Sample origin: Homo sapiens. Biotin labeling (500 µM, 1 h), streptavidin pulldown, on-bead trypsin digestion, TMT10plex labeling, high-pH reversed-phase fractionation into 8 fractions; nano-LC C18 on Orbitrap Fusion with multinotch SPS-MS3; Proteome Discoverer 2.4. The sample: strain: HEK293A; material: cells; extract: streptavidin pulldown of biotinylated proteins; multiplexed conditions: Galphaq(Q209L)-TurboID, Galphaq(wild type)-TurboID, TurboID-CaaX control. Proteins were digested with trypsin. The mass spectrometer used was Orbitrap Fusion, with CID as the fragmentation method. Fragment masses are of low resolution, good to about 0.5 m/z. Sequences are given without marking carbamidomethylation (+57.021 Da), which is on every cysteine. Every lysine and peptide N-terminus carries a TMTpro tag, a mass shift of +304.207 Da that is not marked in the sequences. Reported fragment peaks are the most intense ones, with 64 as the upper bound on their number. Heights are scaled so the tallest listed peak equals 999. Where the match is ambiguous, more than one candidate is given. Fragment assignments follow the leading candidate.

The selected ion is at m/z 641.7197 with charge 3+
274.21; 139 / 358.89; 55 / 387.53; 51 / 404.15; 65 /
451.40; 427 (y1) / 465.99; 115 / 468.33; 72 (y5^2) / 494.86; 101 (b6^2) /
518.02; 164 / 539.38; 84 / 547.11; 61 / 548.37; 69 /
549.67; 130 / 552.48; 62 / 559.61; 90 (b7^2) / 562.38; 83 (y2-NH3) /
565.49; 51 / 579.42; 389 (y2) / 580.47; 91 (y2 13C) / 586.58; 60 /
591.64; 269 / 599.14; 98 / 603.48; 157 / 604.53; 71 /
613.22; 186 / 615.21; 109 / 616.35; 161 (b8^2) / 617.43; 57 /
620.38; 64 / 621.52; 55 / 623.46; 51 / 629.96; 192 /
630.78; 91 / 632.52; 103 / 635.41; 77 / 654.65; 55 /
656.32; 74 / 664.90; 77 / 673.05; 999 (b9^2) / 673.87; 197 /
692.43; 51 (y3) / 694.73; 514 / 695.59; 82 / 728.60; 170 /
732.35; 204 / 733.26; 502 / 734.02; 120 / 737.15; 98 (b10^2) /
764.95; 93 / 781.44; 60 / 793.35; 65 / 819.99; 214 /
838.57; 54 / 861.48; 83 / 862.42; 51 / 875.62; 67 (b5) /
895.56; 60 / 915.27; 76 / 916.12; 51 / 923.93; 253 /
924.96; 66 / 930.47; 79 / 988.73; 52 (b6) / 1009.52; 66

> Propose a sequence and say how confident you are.
VLTEQIENLQK (secure)

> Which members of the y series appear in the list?
y1, y2, y3 and y5.

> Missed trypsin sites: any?
Count: 0.

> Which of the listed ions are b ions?
b5, b6, b7, b8, b9 and b10.